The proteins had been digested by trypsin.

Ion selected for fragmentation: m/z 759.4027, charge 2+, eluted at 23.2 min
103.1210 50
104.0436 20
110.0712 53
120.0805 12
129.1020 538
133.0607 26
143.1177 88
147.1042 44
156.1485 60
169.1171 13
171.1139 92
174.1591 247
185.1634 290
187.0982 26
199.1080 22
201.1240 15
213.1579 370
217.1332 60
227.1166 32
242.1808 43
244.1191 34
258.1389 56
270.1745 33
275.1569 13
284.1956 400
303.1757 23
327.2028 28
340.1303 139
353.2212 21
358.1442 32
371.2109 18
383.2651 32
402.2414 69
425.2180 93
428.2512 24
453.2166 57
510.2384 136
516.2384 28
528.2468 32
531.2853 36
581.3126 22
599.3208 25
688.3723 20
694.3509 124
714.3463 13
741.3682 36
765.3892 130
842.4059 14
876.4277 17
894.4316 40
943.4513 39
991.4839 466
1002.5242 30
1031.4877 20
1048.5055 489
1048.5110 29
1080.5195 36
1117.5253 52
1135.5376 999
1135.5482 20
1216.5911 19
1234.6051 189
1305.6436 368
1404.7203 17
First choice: IVAVSGPEAYEVQR (confident)
Calculated monoisotopic mass: 1516.7886 Da; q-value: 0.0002; Precursor neutral mass: 1516.791 Da; Order not shown by the fragments: Q13-R14
Explained peaks:
103.1210 50 unassigned
104.0436 20 unassigned
110.0712 53 unassigned
120.0805 12 unassigned
129.1020 538 unassigned
133.0607 26 unassigned
143.1177 88 VA-CO internal
147.1042 44 unassigned
156.1485 60 unassigned
169.1171 13 unassigned
171.1139 92 VA internal
174.1591 247 unassigned
185.1634 290 a2
187.0982 26 unassigned
199.1080 22 unassigned
201.1240 15 unassigned
213.1579 370 b2
217.1332 60 unassigned
227.1166 32 unassigned
242.1808 43 unassigned
244.1191 34 unassigned
258.1389 56 unassigned
270.1745 33 unassigned
275.1569 13 unassigned
284.1956 400 b3
303.1757 23 y2
327.2028 28 unassigned
340.1303 139 unassigned
353.2212 21 unassigned
358.1442 32 unassigned
371.2109 18 unassigned
383.2651 32 b4
402.2414 69 y3
425.2180 93 unassigned
428.2512 24 unassigned
453.2166 57 unassigned
510.2384 136 unassigned
516.2384 28 y9-NH3(2+)
528.2468 32 unassigned
531.2853 36 y4
581.3126 22 unassigned
599.3208 25 unassigned
688.3723 20 unassigned
694.3509 124 y5
714.3463 13 unassigned
741.3682 36 unassigned
765.3892 130 y6
842.4059 14 unassigned
876.4277 17 y7-H2O
894.4316 40 y7
943.4513 39 unassigned
991.4839 466 y8
1002.5242 30 unassigned
1031.4877 20 y9-NH3
1048.5055 489 y9
1048.5110 29 unassigned
1080.5195 36 unassigned
1117.5253 52 y10-H2O
1135.5376 999 y10
1135.5482 20 unassigned
1216.5911 19 y11-H2O
1234.6051 189 y11
1305.6436 368 y12
1404.7203 17 y13